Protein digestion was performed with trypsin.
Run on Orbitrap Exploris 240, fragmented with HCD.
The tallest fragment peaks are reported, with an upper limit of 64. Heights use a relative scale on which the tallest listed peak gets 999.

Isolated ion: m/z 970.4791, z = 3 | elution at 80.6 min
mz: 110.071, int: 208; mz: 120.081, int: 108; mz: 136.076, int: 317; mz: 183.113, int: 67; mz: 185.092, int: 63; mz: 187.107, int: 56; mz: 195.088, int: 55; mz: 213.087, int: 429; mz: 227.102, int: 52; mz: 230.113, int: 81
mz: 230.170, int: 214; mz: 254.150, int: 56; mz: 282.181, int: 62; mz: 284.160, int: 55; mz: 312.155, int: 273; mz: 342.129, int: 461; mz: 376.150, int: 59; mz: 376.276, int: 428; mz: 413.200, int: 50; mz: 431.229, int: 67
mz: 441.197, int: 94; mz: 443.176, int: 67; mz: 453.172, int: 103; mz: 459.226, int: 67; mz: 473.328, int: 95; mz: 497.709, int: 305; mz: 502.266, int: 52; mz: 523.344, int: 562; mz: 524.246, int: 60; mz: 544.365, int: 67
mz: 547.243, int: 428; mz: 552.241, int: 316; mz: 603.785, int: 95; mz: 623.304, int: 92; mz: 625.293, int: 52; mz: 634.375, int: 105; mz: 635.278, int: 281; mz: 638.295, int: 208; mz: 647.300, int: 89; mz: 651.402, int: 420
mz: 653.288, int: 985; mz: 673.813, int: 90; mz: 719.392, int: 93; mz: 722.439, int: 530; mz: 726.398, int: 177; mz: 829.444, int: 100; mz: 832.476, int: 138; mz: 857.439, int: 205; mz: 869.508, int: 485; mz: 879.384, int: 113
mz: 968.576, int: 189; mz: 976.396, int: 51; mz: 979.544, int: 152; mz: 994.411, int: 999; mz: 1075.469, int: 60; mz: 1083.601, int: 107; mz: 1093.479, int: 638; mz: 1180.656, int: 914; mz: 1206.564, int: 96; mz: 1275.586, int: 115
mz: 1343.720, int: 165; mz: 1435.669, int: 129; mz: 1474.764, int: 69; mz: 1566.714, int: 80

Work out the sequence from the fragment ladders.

The precursor ion at m/z 970.4791 carries charge 3+, so its neutral mass is 2908.415 Da.

Take water plus a proton (19.018) as the start and read the y series from the C-terminus:
y1 376.276: +357.258 = K(+229.16)
y2 523.344: +147.068 = F
y3 651.402: +128.058 = Q
y4 722.439: +71.037 = A
y5 869.508: +147.069 = F
y6 968.576: +99.068 = V
y7 1083.601: +115.025 = D
y8 1180.656: +97.055 = P
y9 1343.720: +163.064 = Y
y10 1474.764: +131.044 = M
Beyond the last y ion, up to the whole peptide (MH+): 1434.66 = an unassigned stretch

Here is the b series, read from the N-terminus and starting from a proton (1.007):
b2 195.088: +194.081 = a gap that fits G + H (order open)
b4 453.172: +258.084 = maybe E + E
b5 552.241: +99.069 = V
b6 653.288: +101.047 = T
b8 879.384: +226.096 = a gap that fits E + P (order open)
b9 994.411: +115.027 = D
b10 1093.479: +99.068 = V
b11 1206.564: +113.085 = L/I
b? 1435.669: +229.105 = a gap that fits Q + T (order open)
b? 1566.714: +131.045 = M

The steps fix [194.081][258.084]VT[226.096]DVL[229.105]MYPDVFAQFK[+229.1629], where a mass stands for residues that they leave open. Leu and Ile weigh the same, so both are written L.

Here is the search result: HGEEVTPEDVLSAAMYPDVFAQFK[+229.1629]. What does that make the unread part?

The gap of 194.081 is HG, calculated 194.080.
The gap of 258.084 is EE, calculated 258.085.
The gap of 226.096 is PE, calculated 226.095.
The gap of 229.105 is SAA, calculated 229.106.
Peptide mass: 2908.416 Da (calculated).

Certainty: 99%
Peak identities: [(110.07, "imm H"), (120.08, "imm F"), (136.08, "imm Y"), (185.09, "int PD-CO"), (195.09, "b2"), (213.09, "int PD"), (227.10, "int PE"), (230.11, "int SAA"), (230.17, "intact tag"), (312.16, "int PDV"), (342.13, "int PED"), (376.15, "int YPD"), (376.28, "y1"), (441.20, "int PEDV"), (443.18, "int TPED"), (453.17, "b4"), (459.23, "int PDVF"), (497.71, "b9 2+"), (523.34, "y2"), (524.25, "a5"), (547.24, "b10 2+"), (552.24, "b5"), (603.79, "b11 2+"), (625.29, "a6"), (634.38, "y3-NH3"), (635.28, "b6-H2O"), (638.30, "b12-H2O 2+"), (647.30, "b12 2+"), (651.40, "y3"), (653.29, "b6"), (673.81, "b13-H2O 2+"), (722.44, "y4"), (869.51, "y5"), (879.38, "b8"), (968.58, "y6"), (976.40, "b9-H2O"), (994.41, "b9"), (1075.47, "b10-H2O"), (1083.60, "y7"), (1093.48, "b10"), (1180.66, "y8"), (1206.56, "b11"), (1275.59, "b12-H2O"), (1343.72, "y9"), (1435.67, "b14"), (1474.76, "y10"), (1566.71, "b15")]